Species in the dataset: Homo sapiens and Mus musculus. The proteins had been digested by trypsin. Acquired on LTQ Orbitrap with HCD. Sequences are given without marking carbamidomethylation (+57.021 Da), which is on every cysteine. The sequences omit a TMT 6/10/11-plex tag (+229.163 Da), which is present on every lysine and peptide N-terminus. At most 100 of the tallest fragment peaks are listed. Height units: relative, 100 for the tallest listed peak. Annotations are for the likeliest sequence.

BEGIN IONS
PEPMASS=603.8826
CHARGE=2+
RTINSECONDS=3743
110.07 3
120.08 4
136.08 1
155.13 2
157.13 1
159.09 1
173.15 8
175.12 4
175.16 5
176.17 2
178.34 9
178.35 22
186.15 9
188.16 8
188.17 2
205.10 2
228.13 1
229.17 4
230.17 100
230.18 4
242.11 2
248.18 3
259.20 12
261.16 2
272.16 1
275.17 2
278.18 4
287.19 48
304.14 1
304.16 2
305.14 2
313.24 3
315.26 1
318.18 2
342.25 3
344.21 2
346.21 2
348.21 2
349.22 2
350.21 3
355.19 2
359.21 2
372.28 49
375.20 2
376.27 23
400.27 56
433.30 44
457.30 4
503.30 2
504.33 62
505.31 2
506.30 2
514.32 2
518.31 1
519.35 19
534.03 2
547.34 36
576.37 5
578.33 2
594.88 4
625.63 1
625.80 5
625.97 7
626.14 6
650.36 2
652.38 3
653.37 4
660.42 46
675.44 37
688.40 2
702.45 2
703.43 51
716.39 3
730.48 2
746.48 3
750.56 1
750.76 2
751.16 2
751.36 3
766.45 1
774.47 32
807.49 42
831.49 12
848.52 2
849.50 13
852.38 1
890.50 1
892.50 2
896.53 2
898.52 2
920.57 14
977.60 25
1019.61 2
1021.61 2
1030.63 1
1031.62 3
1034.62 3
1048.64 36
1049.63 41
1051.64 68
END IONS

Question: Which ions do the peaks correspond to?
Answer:
y1 +K 376.27
y2 +G 433.30
y3 +A 504.33
y5 +GV 660.42
y6 +F 807.49
y7 +L 920.57
b1 +G 287.19
b2 +L 400.27
b3 +F 547.34
b5 +GV 703.43
b6 +A 774.47
b7 +G 831.49
a1 259.20
a2 372.28
a3 519.35
a5 675.44
a6 746.48
precursor-H2O++ 594.88
int(FG) 205.10
int(GVA) 228.13
int(LF) 261.16
int(FGV) 304.16
int(LFG) 318.18
int(FGVA) 375.20
imm(F) 120.08
tag ion 230.17

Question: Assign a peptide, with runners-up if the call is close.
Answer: GLFGVAGK
Confidence: confident

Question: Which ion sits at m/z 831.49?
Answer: m/z 831.49 corresponds to b7, i.e. the first 7 residues (GLFGVAG), charge 1+.

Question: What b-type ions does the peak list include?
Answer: b1, b2, b3, b5, b6 and b7.